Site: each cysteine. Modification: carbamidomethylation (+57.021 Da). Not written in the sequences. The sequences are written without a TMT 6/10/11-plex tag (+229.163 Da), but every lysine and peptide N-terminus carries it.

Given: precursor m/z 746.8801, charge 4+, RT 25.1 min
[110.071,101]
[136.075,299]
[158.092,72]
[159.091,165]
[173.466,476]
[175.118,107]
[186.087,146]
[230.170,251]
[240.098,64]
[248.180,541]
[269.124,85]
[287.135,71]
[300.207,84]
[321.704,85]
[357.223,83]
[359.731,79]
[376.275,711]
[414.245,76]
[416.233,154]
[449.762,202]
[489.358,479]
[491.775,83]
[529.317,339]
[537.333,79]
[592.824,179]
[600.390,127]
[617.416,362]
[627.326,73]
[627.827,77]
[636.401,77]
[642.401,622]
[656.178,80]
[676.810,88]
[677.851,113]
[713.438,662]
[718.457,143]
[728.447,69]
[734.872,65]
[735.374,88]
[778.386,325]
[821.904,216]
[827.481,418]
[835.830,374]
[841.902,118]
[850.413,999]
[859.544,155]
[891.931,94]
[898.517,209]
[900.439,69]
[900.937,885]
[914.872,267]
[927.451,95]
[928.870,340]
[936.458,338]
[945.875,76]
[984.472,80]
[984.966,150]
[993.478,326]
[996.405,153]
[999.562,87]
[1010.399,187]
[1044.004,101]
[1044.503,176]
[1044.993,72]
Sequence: ADILANATNATGSSNTGFESDWKR
Conf.: confident, 99%
Other possibilities: -
Chemical formula: C122[13C]8H204N34[15N]2O44 | Theoretical neutral mass: 2983.5041 Da | Precursor mass error: -4.3 ppm | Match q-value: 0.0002 | Protein match: Uncharacterized protein (CTHT_0069290, G0SHA3) | Residues: 153-176
Fragment annotation: y1 = 175.118 | y3 = 718.457 | y3 2+ = 359.731 | y8 2+ = 627.326 | y9 2+ = 677.851 | y10 2+ = 734.872 | y11 2+ = 778.386 | y12 2+ = 821.904 | y13 2+ = 850.413 | y14 2+ = 900.937 | y15 2+ = 936.458 | y16 2+ = 993.478 | y17 2+ = 1044.004 | b2 = 416.233 | b3 = 529.317 | b4 = 642.401 | b5 = 713.438 | b6 = 827.481 | b7 = 898.517 | b8 = 999.562 | y1-NH3 = 158.092 | y13-NH3 2+ = 841.902 | y14-H2O 2+ = 891.931 | y15-H2O 2+ = 927.451 | y16-H2O 2+ = 984.472 | y16-NH3 2+ = 984.966 | internal AN = 186.087 | internal NAT-H2O = 269.124 | internal NAT = 287.135 | imm(W) = 159.091 | tag ion = 230.170 | y8 2+ M+1 = 627.827 | y10 2+ M+1 = 735.374 | y17 2+ M+1 = 1044.503

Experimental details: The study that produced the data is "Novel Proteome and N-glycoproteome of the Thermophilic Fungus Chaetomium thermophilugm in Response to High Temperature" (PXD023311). This one is from Thermochaetoides thermophila. Sample conditions: strain: CGMCC 3.17990; material: mycelium; medium: CCM medium; time: 3 days growth; temperature: 30, 50 and 55 °C mixed in one TMT set; fraction: 9. The proteins underwent trypsin digestion. The fragmentation method was HCD, and the measurements were made on Q Exactive Plus.